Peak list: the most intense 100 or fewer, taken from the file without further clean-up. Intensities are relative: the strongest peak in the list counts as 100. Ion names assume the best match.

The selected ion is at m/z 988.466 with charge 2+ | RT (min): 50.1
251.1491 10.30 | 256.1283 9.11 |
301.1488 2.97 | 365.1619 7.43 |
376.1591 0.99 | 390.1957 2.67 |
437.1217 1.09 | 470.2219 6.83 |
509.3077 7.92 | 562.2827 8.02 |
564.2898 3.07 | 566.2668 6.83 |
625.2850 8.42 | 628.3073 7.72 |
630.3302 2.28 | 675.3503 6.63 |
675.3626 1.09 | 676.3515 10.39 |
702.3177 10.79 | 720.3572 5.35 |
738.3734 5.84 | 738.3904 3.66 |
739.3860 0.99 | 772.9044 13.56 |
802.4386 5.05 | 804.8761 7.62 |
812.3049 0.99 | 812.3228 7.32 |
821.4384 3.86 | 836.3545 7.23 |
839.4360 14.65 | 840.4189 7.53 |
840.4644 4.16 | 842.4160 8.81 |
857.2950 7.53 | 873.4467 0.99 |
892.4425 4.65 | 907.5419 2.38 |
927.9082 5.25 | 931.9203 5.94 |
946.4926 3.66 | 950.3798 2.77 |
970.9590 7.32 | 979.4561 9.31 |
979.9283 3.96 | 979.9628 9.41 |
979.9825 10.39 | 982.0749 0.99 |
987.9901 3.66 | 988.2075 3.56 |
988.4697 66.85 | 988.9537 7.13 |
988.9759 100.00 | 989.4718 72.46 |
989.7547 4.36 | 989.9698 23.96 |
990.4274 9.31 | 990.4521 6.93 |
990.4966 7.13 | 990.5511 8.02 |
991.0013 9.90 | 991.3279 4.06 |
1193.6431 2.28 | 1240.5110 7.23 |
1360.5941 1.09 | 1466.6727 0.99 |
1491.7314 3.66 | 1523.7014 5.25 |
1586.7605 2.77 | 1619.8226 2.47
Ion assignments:
- 390.1957: y4
- 562.2827: y6 +TA
- 675.3626: y7 +L
- 1466.6727: y14
- 1523.7014: y15 +G
- 931.9203: y18²⁺ +HTT
- 251.1491: b2 +LH
- 625.2850: b6
- 738.3734: b7 +L
- 839.4360: b8 +T
- 1586.7605: b15
- 301.1488: y3-H2O
- 873.4467: y9-H2O
- 720.3572: b7-H2O
- 979.4561: precursor-H2O²⁺
- 988.4697: precursor²⁺
- 979.9628: precursor-H2O²⁺ isotope
- 988.9759: precursor²⁺ isotope
- 989.4718: precursor²⁺ 2nd isotope
- 989.9698: precursor²⁺ 3rd isotope
ID: LHTTGDLTMDTDLTAAN(+0.98)GK - 40%
Neutral mass: 1974.917 Da

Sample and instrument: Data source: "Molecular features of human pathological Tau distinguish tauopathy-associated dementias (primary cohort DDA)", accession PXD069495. Material from Homo sapiens was analysed. Conditions of this sample: material: cerebral cortex; clinical group: chronic traumatic encephalopathy; extract: sarkosyl-insoluble fraction. The protease here was trypsin. Recorded on timsTOF Pro.